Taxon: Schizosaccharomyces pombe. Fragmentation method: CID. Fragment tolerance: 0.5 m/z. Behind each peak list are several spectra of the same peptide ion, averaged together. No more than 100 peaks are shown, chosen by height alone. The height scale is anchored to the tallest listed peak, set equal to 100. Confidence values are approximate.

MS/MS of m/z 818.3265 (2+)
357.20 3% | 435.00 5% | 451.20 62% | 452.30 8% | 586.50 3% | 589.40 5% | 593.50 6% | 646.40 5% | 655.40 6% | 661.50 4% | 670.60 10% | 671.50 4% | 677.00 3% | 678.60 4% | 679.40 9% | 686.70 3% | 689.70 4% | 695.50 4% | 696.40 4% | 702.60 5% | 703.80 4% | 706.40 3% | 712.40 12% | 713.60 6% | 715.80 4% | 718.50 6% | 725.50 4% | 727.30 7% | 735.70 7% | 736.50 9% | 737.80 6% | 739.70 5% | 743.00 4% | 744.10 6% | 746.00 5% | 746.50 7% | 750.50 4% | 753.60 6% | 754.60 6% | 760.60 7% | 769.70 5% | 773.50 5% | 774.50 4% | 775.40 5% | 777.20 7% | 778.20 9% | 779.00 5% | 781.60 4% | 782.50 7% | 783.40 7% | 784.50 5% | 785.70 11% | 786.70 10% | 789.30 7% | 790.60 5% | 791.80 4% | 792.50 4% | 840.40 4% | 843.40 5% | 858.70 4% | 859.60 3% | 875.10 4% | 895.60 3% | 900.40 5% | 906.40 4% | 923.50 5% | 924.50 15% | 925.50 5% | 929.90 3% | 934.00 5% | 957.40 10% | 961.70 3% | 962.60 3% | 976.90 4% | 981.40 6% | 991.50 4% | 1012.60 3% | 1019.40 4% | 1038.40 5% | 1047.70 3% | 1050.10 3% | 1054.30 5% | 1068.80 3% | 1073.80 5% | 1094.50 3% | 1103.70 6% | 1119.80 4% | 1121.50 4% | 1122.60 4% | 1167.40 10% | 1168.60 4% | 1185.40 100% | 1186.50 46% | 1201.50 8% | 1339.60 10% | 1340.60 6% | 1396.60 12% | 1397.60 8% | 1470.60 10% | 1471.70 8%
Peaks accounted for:
  451.20 y4
  655.40 y6 +GM[Oxidation]
  712.40 y7 +G
  843.40 y8 +M
  900.40 y9 +G
  957.40 y10 +G
  1396.60 y15
  679.40 b8
  736.50 b9 +G
  924.50 b11 +GM
  981.40 b12 +G
  1185.40 b14 +GM[Oxidation]
  1470.60 b17 +PGM
  718.50 b9-H2O
  775.40 b10-H2O
  906.40 b11-H2O
  1167.40 b14-H2O
  1339.60 y14 or b16
  452.30 y4 M+1
  713.60 y7 M+1
  925.50 b11 M+1
  1168.60 b14-H2O M+1
  1186.50 b14 M+1
  1397.60 y15 M+1
  1471.70 b17 M+1
Assignment: APAGPPGMGGMGGM[Oxidation]PGMM[Oxidation]
Confidence in the match: likely
Runners-up: APAGPPGMGGMGGM[Oxidation]PGM[Oxidation]M (unlikely)
Localization is not certain.
Organism: Schizosaccharomyces pombe